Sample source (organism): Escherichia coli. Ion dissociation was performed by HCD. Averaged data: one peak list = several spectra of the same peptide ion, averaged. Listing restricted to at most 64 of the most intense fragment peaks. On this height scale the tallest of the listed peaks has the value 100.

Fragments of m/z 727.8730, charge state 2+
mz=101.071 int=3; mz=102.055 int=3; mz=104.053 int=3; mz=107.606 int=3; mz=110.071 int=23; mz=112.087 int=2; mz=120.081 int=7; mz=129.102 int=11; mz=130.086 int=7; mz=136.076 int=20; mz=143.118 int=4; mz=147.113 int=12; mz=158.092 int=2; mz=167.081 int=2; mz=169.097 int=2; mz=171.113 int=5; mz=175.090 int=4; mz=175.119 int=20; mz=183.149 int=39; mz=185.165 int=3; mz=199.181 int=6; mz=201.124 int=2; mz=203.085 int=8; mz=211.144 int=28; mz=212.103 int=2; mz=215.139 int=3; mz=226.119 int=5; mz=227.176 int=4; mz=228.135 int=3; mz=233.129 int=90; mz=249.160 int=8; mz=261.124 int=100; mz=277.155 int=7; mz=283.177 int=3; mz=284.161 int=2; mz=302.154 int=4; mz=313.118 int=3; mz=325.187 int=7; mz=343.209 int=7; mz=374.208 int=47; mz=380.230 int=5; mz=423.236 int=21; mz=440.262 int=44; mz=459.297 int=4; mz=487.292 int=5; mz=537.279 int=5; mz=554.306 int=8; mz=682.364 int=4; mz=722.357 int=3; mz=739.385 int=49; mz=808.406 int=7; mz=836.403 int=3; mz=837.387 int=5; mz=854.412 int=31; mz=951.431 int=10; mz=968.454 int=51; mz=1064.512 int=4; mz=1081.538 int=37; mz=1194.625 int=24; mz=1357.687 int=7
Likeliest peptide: PYLLNN[Deamidated]GQNPPAR
P(correct): 99%
Competing matches: none
Modified residues: deamidation on N6
Molecular formula: C64H99N19O20
Matched intensity: 75%
Protein match: Succinate dehydrogenase iron-sulfur subunit (sdhB, P07014)
Protein positions: 119-131
Peaks accounted for: [(101.071, "Q immonium"), (112.087, "R-17 immonium"), (136.076, "Y immonium"), (158.092, "y1-17"), (169.097, "int PA"), (175.119, "y1"), (199.181, "int LL-28"), (212.103, "int NP"), (227.176, "int LL"), (228.135, "int LN"), (233.129, "a2"), (249.160, "int YL-28"), (261.124, "b2"), (277.155, "int YL"), (343.209, "y3"), (374.208, "b3"), (423.236, "y4-17"), (440.262, "y4"), (459.297, "a4"), (487.292, "b4"), (537.279, "y5-17"), (554.306, "y5"), (682.364, "y6"), (722.357, "y7-17"), (739.385, "y7"), (837.387, "y8-17"), (854.412, "y8"), (951.431, "y9-17"), (968.454, "y9"), (1064.512, "y10-17"), (1081.538, "y10"), (1194.625, "y11"), (1357.687, "y12")]